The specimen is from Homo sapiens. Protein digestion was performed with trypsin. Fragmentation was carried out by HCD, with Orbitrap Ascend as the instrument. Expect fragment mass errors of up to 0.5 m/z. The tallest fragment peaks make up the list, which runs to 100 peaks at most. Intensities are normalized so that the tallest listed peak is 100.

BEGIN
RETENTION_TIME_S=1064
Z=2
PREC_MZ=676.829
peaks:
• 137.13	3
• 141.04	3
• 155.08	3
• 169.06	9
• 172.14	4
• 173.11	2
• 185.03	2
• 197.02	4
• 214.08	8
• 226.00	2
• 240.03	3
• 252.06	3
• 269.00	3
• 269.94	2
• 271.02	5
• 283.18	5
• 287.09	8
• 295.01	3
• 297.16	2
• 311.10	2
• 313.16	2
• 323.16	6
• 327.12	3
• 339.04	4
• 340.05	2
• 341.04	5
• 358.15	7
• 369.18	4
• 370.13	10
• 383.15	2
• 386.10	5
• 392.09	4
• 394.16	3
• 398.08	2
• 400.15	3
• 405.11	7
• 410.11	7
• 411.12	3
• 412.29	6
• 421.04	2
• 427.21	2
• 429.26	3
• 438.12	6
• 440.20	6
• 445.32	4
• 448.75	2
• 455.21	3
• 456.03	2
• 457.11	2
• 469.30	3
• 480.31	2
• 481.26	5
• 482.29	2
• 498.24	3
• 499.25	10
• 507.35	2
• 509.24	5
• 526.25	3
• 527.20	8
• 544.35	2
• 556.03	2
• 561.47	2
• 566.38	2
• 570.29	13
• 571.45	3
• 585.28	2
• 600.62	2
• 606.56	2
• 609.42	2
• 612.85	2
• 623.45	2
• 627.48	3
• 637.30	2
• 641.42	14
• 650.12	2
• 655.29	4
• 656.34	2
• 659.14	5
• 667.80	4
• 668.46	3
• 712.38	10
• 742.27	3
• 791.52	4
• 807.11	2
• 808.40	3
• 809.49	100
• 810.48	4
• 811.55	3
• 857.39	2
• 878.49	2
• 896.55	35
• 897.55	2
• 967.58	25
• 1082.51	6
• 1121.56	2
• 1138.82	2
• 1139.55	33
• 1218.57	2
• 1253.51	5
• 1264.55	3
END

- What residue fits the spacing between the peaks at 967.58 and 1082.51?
  Spacing 114.93 -> aspartate (D), residue mass 115.03.

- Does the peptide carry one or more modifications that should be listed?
  Affirmative: a heavy SILAC label on K15.

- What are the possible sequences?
  VNGDASPAAAESGAK[+8.0142]
Est. probability: 99%

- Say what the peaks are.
  137.13 y1-H2O, 155.08 y1, 197.02 b2-NH3, 214.08 b2, 271.02 b3, 283.18 y3, 358.15 a4, 369.18 b4-NH3, 370.13 y4, 386.10 b4, 429.26 a5, 440.20 b5-NH3, 457.11 b5, 481.26 y5-H2O, 499.25 y5, 526.25 b6-H2O, 527.20 b6-NH3, 570.29 y6, 571.45 y6 isotope, 641.42 y7 or b7, 712.38 y8 or b8, 791.52 y9-H2O, 809.49 y9, 810.48 y9 isotope, 878.49 y10-H2O, 896.55 y10, 897.55 y10 isotope, 967.58 y11, 1082.51 y12, 1121.56 y13-H2O, 1139.55 y13, 1253.51 y14

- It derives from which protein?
  Myristoylated alanine-rich C-kinase substrate (MARCKS, P29966), residues 41 to 55.